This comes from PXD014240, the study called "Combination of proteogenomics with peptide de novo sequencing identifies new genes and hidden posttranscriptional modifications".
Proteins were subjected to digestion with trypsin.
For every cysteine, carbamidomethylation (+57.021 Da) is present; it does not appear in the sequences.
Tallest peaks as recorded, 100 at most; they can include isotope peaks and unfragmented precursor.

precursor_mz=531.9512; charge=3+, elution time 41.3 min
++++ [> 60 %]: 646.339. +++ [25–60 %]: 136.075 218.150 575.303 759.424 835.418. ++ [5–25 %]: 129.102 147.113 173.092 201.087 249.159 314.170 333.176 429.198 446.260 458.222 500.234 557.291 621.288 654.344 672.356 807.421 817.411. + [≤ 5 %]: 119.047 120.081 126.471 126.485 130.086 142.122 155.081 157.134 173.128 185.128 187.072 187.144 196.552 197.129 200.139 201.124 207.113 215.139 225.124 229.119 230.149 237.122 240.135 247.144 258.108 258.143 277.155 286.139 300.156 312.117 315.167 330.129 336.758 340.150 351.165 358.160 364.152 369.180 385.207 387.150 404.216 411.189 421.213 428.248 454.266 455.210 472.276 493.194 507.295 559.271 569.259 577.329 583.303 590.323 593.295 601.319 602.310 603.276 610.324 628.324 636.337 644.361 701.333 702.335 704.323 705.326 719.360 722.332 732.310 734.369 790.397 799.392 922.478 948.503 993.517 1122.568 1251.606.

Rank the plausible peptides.
LTKEEAYIAELDAK (99%)

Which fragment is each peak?
129.102  y_1-H2O
130.086  y_1-NH3
136.075  immonium Y
147.113  y_1
157.134  int. IA-CO
173.092  int. EA-CO
185.128  int. IA
187.072  int. DA
187.144  a_2
197.129  b_2-H2O
200.139  y_2-H2O
201.087  int. EA
201.124  y_2-NH3
215.139  b_2
218.150  y_2
229.119  int. LD
230.149  int. TK
240.135  int. KE-H2O
249.159  int. YI-CO
258.143  int. KE
277.155  int. YI
300.156  int. LDA
312.117  int. EEA-H2O
314.170  int. IAE
315.167  y_3-H2O
330.129  int. EEA
333.176  y_3
340.150  int. ELD-H2O
358.160  int. ELD
364.152  int. EAY
428.248  y_4-H2O
429.198  int. AELD
446.260  y_4
454.266  b_4-H2O
458.222  int. KEEA
472.276  b_4
493.194  int. EEAY
557.291  y_5-H2O
575.303  y_5
583.303  b_5-H2O
601.319  b_5
628.324  y_6-H2O
644.361  a_6
646.339  y_6
654.344  b_6-H2O
672.356  b_6
759.424  y_7
807.421  a_7
817.411  b_7-H2O
835.418  b_7
922.478  y_8
948.503  b_8
993.517  y_9
1122.568  y_10
1251.606  y_11

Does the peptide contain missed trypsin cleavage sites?
1, after K3.